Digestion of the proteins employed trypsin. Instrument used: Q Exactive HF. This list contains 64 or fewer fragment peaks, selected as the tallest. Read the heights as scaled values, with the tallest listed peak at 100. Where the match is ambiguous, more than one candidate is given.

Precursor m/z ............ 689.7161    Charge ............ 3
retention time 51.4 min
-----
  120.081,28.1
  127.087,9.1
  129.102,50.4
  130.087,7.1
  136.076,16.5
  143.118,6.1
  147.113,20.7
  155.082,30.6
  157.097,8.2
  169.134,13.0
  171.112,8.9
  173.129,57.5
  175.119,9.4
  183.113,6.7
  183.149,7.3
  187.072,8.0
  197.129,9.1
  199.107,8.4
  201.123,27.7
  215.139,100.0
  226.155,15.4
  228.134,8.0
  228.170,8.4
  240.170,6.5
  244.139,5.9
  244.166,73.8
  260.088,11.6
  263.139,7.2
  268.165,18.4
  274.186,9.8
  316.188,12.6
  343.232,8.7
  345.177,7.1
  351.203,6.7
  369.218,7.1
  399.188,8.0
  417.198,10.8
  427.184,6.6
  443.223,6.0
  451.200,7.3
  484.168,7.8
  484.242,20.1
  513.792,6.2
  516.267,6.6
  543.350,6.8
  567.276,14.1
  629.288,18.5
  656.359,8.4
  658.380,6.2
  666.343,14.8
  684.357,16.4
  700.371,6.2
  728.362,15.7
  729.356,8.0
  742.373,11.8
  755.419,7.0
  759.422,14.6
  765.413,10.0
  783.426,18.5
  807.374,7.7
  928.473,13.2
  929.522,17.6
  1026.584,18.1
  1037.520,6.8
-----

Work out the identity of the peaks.
129.102 y1-H2O; 130.087 y1-NH3; 147.113 y1; 173.129 a2; 183.113 b2-H2O; 201.123 b2; 226.155 y2-H2O; 244.166 y2; 268.165 internal LPG; 343.232 y3; 417.198 internal TDTV; 443.223 internal KQGE; 484.242 internal PGLTD; 513.792 y10^2; 543.350 y5; 658.380 y6; 759.422 y7; 928.473 b9; 929.522 y9; 1026.584 y10

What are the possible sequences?
SIVKQGEGELPGLTDTVVPK - high

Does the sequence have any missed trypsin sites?
1 (after K4).

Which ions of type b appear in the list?
b2 and b9.

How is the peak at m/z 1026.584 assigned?
Identity of m/z 1026.584: y10 - the last 10 residues (PGLTDTVVPK), charge 1+.

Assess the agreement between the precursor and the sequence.
Calculated m/z 689.7159 implies an error of +0.3 ppm.